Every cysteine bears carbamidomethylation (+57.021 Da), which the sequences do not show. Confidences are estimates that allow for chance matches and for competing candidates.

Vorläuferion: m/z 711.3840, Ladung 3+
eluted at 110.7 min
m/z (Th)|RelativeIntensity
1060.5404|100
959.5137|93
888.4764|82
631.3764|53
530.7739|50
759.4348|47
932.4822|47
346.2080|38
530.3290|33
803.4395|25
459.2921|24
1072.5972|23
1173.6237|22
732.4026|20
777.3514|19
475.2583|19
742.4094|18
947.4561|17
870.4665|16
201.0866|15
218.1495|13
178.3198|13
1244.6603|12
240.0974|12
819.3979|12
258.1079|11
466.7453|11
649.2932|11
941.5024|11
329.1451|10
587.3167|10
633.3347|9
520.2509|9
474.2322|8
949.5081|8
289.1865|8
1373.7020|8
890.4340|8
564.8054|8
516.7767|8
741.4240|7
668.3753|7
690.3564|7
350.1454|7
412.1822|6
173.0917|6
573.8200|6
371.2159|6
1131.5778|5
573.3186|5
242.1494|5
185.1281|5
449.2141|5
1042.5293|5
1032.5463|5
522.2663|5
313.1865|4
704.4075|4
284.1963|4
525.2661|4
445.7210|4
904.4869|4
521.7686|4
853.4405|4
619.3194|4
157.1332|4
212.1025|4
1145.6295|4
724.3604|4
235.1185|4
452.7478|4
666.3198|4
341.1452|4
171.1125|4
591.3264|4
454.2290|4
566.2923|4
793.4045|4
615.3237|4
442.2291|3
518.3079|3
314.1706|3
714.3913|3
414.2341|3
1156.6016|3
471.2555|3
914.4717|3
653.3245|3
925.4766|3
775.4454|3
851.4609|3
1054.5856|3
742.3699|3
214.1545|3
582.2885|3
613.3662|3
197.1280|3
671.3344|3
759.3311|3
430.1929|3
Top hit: LGLPHDVAEQLAEQTALGAAK, probability 99%
Modified residues: none | Mass error: +1.3 ppm | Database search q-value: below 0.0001 | Precursor neutral mass: 2131.130 Da | Order taken from the database: L1-G2, P4-H5, A20-K21
Peaks accounted for:
y2: 218.1495
y3: 289.1865
y4: 346.2080
y5: 459.2921
y6: 530.3290
y7: 631.3764
y8: 759.4348
y9: 888.4764
y10: 959.5137
y11: 1072.5972
b2: 171.1125
b3: 284.1963
b5: 518.3079
b6: 633.3347
b7: 732.4026
b8: 803.4395
b9: 932.4822
b9 2+: 466.7453
b10: 1060.5404
b10 2+: 530.7739
b11: 1173.6237
b11 2+: 587.3167
b12: 1244.6603
b13: 1373.7020
y7-H2O: 613.3662
y8-H2O: 741.4240
y8-NH3: 742.4094
y8-H2O 2+: 371.2159
y9-H2O: 870.4665
y10-H2O: 941.5024
y10-H2O 2+: 471.2555
y11-H2O: 1054.5856
b6-H2O: 615.3237
b7-H2O: 714.3913
b9-H2O: 914.4717
b10-H2O: 1042.5293
b10-H2O 2+: 521.7686
b11-NH3: 1156.6016
a7: 704.4075
a8: 775.4454
a9: 904.4869
a10: 1032.5463
a11: 1145.6295
LA-CO internal: 157.1332
TA internal: 173.0917
LA internal: 185.1281
AE internal: 201.0866
QL-CO internal: 214.1545
PH internal: 235.1185
EQ-H2O internal: 240.0974
QL internal: 242.1494
EQ internal: 258.1079
QLA internal: 313.1865
LAE internal: 314.1706
AEQ internal: 329.1451
PHD internal: 350.1454
QTAL internal: 414.2341
AEQT internal: 430.1929
AEQL internal: 442.2291
PHDV internal: 449.2141
PHDVA internal: 520.2509
PHDVAE internal: 649.2932
b10-H2O 2+ M+1: 522.2663

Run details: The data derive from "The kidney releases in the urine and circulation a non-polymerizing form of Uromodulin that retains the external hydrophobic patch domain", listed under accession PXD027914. Conditions of this sample: organism: Homo sapiens; method: Orbitrap Fusion Lumos, trypsin digest, EThcD. For digestion, trypsin was used. Ions fragmented via HCD.